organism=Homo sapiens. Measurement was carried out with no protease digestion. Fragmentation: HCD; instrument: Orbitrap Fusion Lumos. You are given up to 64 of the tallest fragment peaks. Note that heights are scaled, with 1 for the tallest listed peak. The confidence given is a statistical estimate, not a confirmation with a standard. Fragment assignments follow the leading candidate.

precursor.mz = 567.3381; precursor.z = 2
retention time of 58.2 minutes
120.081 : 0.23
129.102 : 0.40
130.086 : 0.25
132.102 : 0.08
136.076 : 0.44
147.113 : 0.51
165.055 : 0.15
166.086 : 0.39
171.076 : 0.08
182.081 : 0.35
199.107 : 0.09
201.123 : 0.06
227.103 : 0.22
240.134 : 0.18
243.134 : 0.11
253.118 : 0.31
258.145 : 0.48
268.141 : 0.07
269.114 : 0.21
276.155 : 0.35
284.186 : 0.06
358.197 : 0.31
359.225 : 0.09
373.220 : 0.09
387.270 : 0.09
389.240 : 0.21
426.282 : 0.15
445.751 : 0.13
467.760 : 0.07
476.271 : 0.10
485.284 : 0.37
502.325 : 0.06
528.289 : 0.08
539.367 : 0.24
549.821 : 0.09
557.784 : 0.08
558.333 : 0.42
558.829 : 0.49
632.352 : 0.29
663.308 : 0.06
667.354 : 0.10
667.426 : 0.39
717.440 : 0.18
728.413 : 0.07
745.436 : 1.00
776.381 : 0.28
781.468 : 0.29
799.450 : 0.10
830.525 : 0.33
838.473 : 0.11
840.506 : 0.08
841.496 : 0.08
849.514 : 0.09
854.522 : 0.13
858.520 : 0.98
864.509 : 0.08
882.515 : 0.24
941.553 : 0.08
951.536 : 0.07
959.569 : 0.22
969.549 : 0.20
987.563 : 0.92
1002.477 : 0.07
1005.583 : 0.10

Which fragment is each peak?
120.08: imm(F) | 129.10: y1-H2O | 130.09: y1-NH3 | 147.11: y1 | 201.12: internal LS | 243.13: internal LE | 258.15: y2-H2O | 268.14: b2-NH3 | 276.16: y2 | 373.22: b6++ | 389.24: y3 | 485.28: b4 | 502.33: y4 | 558.33: precursor-H2O++ | 558.83: precursor-NH3++ | 632.35: b5 | 717.44: a6 | 728.41: b6-NH3 | 745.44: b6 | 830.53: a7 | 840.51: b7-H2O | 841.50: b7-NH3 | 849.51: y7 | 858.52: b7 | 959.57: a8 | 969.55: b8-H2O | 987.56: b8

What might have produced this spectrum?
QRLSFLLEK
Chance of being right: 99%
Other candidates: none found

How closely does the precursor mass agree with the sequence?
The error is +1.1 ppm, given a calculated m/z of 567.3375.

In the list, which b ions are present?
b4, b5, b6, b7 and b8.